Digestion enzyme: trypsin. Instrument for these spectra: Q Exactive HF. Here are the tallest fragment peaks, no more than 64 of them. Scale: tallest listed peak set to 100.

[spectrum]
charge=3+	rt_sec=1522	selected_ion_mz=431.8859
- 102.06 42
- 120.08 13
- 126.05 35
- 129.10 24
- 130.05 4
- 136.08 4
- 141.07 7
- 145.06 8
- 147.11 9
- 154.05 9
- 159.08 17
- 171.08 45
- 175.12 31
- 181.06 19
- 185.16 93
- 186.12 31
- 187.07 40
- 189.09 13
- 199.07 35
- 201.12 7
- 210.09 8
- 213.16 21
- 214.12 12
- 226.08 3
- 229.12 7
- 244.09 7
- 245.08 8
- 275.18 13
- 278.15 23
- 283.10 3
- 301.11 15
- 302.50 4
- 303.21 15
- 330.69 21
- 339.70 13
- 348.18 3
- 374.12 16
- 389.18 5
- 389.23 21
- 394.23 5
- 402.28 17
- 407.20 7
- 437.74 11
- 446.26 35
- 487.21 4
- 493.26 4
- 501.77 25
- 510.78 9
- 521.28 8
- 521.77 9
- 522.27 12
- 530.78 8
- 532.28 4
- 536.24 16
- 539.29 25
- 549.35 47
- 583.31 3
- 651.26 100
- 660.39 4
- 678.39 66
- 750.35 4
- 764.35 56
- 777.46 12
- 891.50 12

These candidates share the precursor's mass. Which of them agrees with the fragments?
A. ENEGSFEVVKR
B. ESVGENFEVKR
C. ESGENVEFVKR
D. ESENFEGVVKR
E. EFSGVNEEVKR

C, that is, ESGENVEFVKR. Ion types: b and y; matched: 6 for A, 6 for B, 13 for C, 4 for D and 3 for E.

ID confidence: almost certain, 99%
Peak assignments:
a1: 102.06
Imm-F: 120.08
int. SG: 145.06
int. GE-CO: 159.08
y1: 175.12
int. NV-CO: 186.12
int. GE: 187.07
a2: 189.09
b2-H2O: 199.07
int. VE-CO: 201.12
int. NV: 214.12
int. EN-H2O: 226.08
int. VE: 229.12
int. EN: 244.09
y4++: 275.18
int. GEN-H2O: 283.10
int. GEN: 301.11
y2: 303.21
y5-H2O++: 330.69
y5++: 339.70
y6++: 389.23
y3: 402.28
y7-NH3++: 437.74
y7++: 446.26
y8-H2O++: 501.77
y8++: 510.78
y9-NH3++: 530.78
y9++: 539.29
y4: 549.35
y5-H2O: 660.39
y5: 678.39
y6: 777.46
y7: 891.50